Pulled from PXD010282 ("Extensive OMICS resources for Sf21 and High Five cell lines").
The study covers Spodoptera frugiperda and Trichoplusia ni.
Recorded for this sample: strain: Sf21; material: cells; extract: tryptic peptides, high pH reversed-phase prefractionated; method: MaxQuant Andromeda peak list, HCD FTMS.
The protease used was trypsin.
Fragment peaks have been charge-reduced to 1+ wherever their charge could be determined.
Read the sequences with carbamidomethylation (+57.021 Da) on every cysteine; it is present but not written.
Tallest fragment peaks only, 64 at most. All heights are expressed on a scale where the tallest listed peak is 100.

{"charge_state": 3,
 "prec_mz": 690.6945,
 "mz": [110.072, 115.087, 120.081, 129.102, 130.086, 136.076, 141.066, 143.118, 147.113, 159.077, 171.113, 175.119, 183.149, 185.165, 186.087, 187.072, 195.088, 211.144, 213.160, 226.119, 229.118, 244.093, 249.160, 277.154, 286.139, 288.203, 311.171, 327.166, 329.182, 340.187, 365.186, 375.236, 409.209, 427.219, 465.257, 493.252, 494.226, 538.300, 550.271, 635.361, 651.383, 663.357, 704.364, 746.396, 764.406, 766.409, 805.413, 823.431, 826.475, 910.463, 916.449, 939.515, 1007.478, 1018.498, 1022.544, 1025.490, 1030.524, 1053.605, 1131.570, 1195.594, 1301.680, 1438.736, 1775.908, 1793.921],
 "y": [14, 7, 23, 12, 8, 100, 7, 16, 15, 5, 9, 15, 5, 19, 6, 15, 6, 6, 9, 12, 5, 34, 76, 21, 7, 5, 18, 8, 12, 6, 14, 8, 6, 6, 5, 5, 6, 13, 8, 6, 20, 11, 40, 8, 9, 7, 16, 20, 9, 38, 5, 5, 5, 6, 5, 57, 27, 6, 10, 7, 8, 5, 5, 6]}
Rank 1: YIANLGHGITPQTPLESMK
Posterior probability: 0.99
Intensity explained: 52% | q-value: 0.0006 | Precursor neutral mass: 2069.062 Da | Residues whose order the peaks leave open: Y1-I2, A3-G6, G8-I9, P11-Q12, P14-L15, S17-M18
Peak identities:
136.076: imm(Y)
249.160: a_2
704.364: y_6
1030.524: y_9
277.154: b_2
143.118: int(LG-CO)
805.413: y_7
147.113: y_1
110.072: imm(H)
365.186: y_3
129.102: y_1-H2O
226.119: int(PQ)
1131.570: y_10
171.113: int(LG)
327.166: int(TPQ)
130.086: y_1-NH3
1301.680: y_12
1793.921: y_17
340.187: int(PLE)
195.088: int(GH)
494.226: y_4
186.087: int(AN)
211.144: int(PL)
427.219: int(PLES)
916.449: y_8-NH3
183.149: int(PL-CO)
1438.736: y_13
1022.544: b_10-H2O
1775.908: b_17-NH3